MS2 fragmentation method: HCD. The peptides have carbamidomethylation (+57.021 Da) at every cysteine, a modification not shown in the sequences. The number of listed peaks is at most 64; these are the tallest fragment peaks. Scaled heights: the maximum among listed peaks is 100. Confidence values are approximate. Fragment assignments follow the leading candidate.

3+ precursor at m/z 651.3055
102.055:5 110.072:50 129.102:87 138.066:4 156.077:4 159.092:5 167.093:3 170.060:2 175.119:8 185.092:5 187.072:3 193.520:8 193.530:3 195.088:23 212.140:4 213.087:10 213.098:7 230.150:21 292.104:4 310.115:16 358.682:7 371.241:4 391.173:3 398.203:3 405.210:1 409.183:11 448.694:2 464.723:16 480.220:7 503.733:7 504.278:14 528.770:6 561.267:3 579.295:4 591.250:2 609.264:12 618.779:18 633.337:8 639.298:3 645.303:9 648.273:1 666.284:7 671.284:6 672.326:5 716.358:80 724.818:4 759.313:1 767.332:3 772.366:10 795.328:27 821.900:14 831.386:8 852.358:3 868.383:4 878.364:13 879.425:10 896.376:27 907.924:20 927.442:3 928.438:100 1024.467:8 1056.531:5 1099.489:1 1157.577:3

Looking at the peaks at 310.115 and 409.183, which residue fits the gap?
Observed difference: 99.068. Matching residue: valine (V). Residue mass: 99.068.

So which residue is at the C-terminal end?
Residue: arginine (R).

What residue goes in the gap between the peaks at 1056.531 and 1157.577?
Taking the difference yields 101.046, in agreement with threonine (T), residue mass 101.048.

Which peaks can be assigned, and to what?
* 928.438 = y8
* 716.358 = y6
* 110.072 = immonium H
* 896.376 = b9
* 795.328 = b8
* 195.088 = b2
* 230.150 = int TK
* 907.924 = y17^2
* 618.779 = b12^2
* 310.115 = b3
* 464.723 = y8^2
* 821.900 = y15^2
* 504.278 = y4
* 878.364 = b9-18
* 609.264 = b6
* 409.183 = b4
* 213.087 = int PD
* 772.366 = y14^2
* 645.303 = precursor-18^3
* 831.386 = y7
* 175.119 = y1
* 1024.467 = b10
* 503.733 = b10-18^2
* 480.220 = b5
* 358.682 = y6^2
* 666.284 = b7
* 528.770 = y9^2
* 672.326 = y12^2
* 1056.531 = y9
* 185.092 = int PD-28
* 102.055 = immonium E
* 724.818 = b14^2
* 212.140 = int TK-18
* 579.295 = y10^2
* 868.383 = a9
* 292.104 = b3-18
* 767.332 = a8
* 167.093 = a2
* 1157.577 = y10
* 187.072 = int EG
* 561.267 = b11^2
* 391.173 = b4-18
* 591.250 = b6-18
* 448.694 = b9^2
* 405.210 = y3
* 648.273 = b7-18

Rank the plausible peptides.
  HGN(+0.98)VAEGETKPDPDVTER, probability 0.99

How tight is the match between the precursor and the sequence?
Computed m/z 651.3046, giving +1.4 ppm error.

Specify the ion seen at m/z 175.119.
The peak at m/z 175.119 comes from y1, that is, the last residue (R), charge 1+.

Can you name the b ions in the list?
b2, b3, b4, b5, b6, b7, b8, b9, b10, b11, b12 and b14.